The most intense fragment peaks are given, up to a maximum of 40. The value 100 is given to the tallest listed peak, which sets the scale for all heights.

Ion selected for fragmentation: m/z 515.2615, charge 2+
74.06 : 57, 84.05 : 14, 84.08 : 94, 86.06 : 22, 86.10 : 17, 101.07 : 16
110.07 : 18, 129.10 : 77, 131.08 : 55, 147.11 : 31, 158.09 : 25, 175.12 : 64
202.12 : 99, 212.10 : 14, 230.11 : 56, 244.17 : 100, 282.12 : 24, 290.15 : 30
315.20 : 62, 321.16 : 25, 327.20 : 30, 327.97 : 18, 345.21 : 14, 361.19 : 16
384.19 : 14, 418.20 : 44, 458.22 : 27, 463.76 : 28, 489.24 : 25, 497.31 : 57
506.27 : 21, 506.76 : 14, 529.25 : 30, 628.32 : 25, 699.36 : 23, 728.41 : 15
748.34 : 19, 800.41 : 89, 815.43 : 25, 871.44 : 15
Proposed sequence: (cam)-TATAVAHC(pam)K - 75%
Measured neutral mass: 1028.508 Da
Peak assignments:
  147.11 y1
  321.16 y2
  458.22 y3
  529.25 y4
  628.32 y5
  699.36 y6
  800.41 y7
  871.44 y8
  230.11 b2
  129.10 y1-H2O
  212.10 b2-H2O
  131.08 a1
  202.12 a2
  74.06 immonium T
  84.08 immonium K-NH3
  110.07 immonium H

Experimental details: Sample species: Homo sapiens. Experimental condition: material: anti-Flag immunoprecipitate from whole-cell lysate; extract: Flag affinity pull-down, SDS-PAGE gel bands. Enzyme used for proteolysis: trypsin. Acquisition details: instrument Q Exactive HF, fragmentation HCD.